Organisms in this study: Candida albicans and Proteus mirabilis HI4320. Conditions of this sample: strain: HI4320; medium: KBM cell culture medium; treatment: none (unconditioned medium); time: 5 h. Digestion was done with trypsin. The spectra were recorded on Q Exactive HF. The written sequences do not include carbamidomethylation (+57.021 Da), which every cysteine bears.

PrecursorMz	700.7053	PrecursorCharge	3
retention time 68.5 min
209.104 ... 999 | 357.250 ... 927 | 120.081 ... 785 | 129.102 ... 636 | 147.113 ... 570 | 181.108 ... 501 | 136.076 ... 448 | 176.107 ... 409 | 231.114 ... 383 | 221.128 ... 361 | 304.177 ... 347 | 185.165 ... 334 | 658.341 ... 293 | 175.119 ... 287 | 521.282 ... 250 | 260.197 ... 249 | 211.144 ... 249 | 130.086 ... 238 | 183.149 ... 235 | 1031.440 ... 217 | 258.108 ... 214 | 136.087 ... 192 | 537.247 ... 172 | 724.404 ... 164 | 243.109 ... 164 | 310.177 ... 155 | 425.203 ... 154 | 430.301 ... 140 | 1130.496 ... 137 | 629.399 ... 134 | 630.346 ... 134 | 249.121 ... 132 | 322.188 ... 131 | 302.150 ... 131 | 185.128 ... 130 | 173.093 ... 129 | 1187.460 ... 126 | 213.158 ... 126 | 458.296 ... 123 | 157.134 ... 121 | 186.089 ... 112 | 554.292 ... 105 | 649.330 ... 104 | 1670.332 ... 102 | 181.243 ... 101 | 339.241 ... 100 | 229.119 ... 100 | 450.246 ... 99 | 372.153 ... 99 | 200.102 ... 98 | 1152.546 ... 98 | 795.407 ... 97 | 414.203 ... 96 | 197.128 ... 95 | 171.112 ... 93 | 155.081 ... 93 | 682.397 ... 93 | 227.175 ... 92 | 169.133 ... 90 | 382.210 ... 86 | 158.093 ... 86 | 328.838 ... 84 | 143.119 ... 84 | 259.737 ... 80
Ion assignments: 147.11 = y1 +K | 260.20 = y2 +L | 430.30 = y4 +GL | 629.40 = y6 +AQ | 209.10 = b2 +HA | 322.19 = b3 +I | 450.25 = b4 +Q | 521.28 = b5 +A | 658.34 = b6 +H | 795.41 = b7 +H | 537.25 = b9^2 +YD | 129.10 = y1-H2O | 130.09 = y1-NH3 | 304.18 = b3-H2O | 181.11 = a2 | 630.35 = a6 | 372.15 = int DAQG | 136.08 = imm Y
Potential peptides:
1. HAIQAHHYDAVIDAQGLLK: 0.99
Modified residues: none; Molecular formula: C94H146N28O27; Intensity explained: 40%; Bond coverage: 11 of 18; Source protein: Lipopolysaccharide heptosyltransferase 1 (waaC, B4F130); Position in protein: 81-99; Measured neutral mass: 2099.094 Da; Residues whose order the peaks leave open: H1-A2, Y8-D9, A10-D13, A14-Q15, G16-L17